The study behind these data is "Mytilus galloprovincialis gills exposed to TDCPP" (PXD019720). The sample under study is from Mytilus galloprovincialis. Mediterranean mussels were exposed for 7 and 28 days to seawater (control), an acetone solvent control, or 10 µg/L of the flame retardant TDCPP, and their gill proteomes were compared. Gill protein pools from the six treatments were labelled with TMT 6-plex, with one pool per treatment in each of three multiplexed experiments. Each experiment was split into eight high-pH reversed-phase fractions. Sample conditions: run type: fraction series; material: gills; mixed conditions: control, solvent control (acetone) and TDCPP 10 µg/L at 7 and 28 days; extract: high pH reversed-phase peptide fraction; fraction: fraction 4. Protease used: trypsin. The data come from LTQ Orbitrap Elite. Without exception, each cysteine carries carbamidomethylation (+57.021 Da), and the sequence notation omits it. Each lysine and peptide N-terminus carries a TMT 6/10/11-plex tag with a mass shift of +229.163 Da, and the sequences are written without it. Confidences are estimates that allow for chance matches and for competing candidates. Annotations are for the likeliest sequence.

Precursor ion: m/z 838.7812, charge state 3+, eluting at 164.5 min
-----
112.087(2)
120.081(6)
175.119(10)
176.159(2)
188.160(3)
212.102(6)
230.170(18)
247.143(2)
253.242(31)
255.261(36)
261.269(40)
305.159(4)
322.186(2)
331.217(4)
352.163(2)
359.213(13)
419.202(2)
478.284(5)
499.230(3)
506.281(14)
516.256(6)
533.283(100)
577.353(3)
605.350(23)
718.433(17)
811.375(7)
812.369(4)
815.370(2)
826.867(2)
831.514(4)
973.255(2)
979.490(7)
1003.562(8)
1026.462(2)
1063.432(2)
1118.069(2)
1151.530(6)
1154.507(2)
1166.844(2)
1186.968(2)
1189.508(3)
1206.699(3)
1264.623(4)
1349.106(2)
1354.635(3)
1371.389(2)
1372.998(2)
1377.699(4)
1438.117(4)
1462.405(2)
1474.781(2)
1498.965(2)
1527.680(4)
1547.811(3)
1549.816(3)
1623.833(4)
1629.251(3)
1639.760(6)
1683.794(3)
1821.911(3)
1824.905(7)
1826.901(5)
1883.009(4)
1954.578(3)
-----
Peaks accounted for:
y1+ +R	175.119
y2+ +F	322.186
y4+ +PN	533.283
y6+ +YD	811.375
y9+ +EVD	1154.507
y12+ +GDK	1683.794
b1+ +E	359.213
b2+ +F	506.281
b3+ +V	605.350
b4+ +I	718.433
b5+ +L	831.514
b7+ +GD	1003.562
y2-NH3+	305.159
y3-NH3+	419.202
y4-NH3+	516.256
a1+	331.217
a2+	478.284
a3+	577.353
int(PN)	212.102
int(FV)	247.143
R-NH3 immonium	112.087
F immonium	120.081
cleaved tag	230.170
Match: EFVILGDKEVDYDPNFR (prob. 99%)
Calculated mass: 2513.3208 Da
Intensity explained: 53%
Residues the ladder does not order: G6-D7, E9-D11, Y12-D13, P14-N15